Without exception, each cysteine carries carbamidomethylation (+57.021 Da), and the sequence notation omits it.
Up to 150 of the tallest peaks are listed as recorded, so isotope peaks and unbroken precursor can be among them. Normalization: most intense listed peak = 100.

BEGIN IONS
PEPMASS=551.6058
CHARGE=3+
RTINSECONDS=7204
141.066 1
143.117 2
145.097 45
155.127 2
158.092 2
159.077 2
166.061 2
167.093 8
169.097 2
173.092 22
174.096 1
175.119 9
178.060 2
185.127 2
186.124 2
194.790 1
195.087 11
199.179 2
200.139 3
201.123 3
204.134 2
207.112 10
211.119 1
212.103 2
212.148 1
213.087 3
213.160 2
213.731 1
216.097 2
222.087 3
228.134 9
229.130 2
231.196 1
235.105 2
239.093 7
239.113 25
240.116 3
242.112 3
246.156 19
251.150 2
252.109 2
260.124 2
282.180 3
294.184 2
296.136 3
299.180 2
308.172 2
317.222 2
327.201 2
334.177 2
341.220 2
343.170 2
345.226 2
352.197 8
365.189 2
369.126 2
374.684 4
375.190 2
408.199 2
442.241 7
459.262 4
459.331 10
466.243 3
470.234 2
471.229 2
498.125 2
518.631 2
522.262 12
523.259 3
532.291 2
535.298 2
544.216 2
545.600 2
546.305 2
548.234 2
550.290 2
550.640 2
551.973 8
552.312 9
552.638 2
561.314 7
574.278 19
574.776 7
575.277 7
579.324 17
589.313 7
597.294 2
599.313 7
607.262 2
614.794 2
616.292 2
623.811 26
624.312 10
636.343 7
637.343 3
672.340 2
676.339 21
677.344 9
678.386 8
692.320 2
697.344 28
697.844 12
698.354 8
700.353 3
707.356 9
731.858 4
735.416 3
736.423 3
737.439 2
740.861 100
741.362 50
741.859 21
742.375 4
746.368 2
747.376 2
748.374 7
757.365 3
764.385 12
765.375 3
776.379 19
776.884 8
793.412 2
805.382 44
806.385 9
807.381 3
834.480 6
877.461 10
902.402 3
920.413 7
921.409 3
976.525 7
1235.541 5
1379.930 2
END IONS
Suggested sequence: TASFVARN[+0.9840]GPEFEAR, probability 0.99
PTMs: deamidation on N8 | Molecular formula: C72H109N21O24 | Mass error: +0.1 ppm | Explained intensity: 57% | Backbone bonds with an ion: 11 of 14 | Source protein: Splicing factor 3A subunit 1 (SF3A1, Q15459) | Taxon: Homo sapiens | Residues whose order the peaks leave open: A6-R7, P10-E11, F12-E13
Fragment assignments: 175.119 y1, 246.156 y2, 522.262 y4, 374.684 y6(2+), 805.382 y7, 920.413 y8, 574.278 y10(2+), 623.811 y11(2+), 697.344 y12(2+), 740.861 y13(2+), 776.379 y14(2+), 173.092 b2, 260.124 b3, 158.092 y1-NH3, 229.130 y2-NH3, 902.402 y8-H2O, 731.858 y13-H2O(2+), 242.112 b3-H2O, 145.097 a2, 545.600 parent-H2O(3+), 141.066 internal-AS-H2O, 159.077 internal-AS, 207.112 internal-SF-CO, 235.105 internal-SF, 334.177 internal-SFV, 343.170 internal-ARN[+0.9840], 442.241 internal-VARN[+0.9840], 174.096 b2 13C, 574.776 y10(2+) 13C, 575.277 y10(2+) 13C2, 624.312 y11(2+) 13C, 697.844 y12(2+) 13C, 741.362 y13(2+) 13C, 741.859 y13(2+) 13C2, 776.884 y14(2+) 13C, 806.385 y7 13C, 807.381 y7 13C2, 921.409 y8 13C

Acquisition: Derived from Homo sapiens. SILAC arginine labelling, urea lysis, 1:1 mixing, Lys-C and trypsin digestion, HILIC peptide fractionation, nano reversed-phase C18 50 cm column LC-MS/MS on a Q Exactive, Top10 data-dependent acquisition. Conditions of this sample: strain: U2OS; material: whole cell lysate; method: SILAC (light vs heavy arginine), Q Exactive Top10 DDA. Proteins were proteolysed with trypsin. Fragment ions were generated by HCD.